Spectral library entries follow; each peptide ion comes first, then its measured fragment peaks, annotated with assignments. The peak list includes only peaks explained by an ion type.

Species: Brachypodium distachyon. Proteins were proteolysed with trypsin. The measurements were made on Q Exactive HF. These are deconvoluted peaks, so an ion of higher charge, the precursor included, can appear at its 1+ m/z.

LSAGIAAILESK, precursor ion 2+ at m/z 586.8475
129.102 22 y1-18
130.086 7 y1-17
131.082 5 int SA-28
143.118 10 int GI-28
147.113 10 y1
157.133 3 int IA-28
159.077 6 int SA
171.113 4 int GI
173.128 44 a2
183.113 42 b2-18
185.129 5 int IA
199.180 2 int IL-28
201.123 40 b2
215.138 3 int LE-28
216.098 12 int SAG
216.134 3 y2-18
227.175 3 int IL
234.145 25 y2
242.150 12 int AGI
243.134 5 int LE
244.165 2 a3
254.150 21 b3-18
256.165 13 int IAA
301.187 18 a4
311.171 14 b4-18
313.188 9 int AGIA
329.182 32 b4
345.176 14 y3-18
363.186 16 y3
369.249 5 int IAAI
424.256 3 b5-18
476.272 32 y4
584.338 6 b7
589.356 18 y5
660.393 39 y6
697.425 2 b8
731.429 100 y7
844.509 13 y8
901.535 42 y9
972.573 47 y10
1059.600 32 y11
Estimated probability: 99%

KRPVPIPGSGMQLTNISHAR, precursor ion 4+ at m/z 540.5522
110.071 6 imm(H)
127.087 3 int PG-28
155.081 7 int PG
169.133 5 int PV-28
175.119 11 y1
183.150 12 int PI-28
197.129 3 int PV
200.139 3 int NI-28
211.144 3 int PI
216.098 4 int TN
228.133 1 int NI
241.167 2 b4^2
242.113 2 int PGS
246.157 9 y2
268.177 3 b2-17
281.180 2 b5-17^2
285.203 4 b2
299.135 3 int PGSG
382.257 2 b3
383.214 8 y3
430.175 7 int PGSGM
453.332 6 a4
464.298 3 b4-17
470.246 35 y4
481.324 23 b4
550.383 30 a5
558.233 12 int PGSGMQ
578.377 62 b5
583.329 13 y5
663.466 100 a6
680.344 2 y6-17
686.348 3 y13^2
691.461 68 b6
697.374 20 y6
725.867 2 y14-18^2
726.358 4 y14-17^2
798.421 32 y7
911.505 18 y8
1022.536 2 y9-17
1039.560 13 y9
1468.731 73 y14
Estimated probability: 99%

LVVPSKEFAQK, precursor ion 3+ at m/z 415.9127
120.081 7 imm(F)
129.102 25 y1-18
130.086 5 y1-17
147.113 8 y1
185.165 100 a2
213.160 37 b2
258.146 2 y2-17
493.276 3 y4
517.292 2 y9^2
558.312 2 y10-17^2
622.317 1 y5
750.411 1 y6
837.442 7 y7
934.499 17 y8
Estimated probability: 99%

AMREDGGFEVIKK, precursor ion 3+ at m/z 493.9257
112.087 4 imm(R-17)
120.081 93 imm(F)
129.102 100 y1-18
130.086 13 y1-17
147.113 23 y1
175.090 4 a2
275.208 21 y2
299.701 5 y5-18^2
342.202 2 int EVI
388.292 11 y3
487.362 17 y4
598.392 4 y5-18
603.256 10 b5
616.401 17 y5
660.279 7 b6
689.304 3 a7
699.284 3 b7-18
717.297 56 b7
763.466 2 y6
836.373 14 a8
864.371 12 b8
993.406 10 b9
Estimated probability: 99%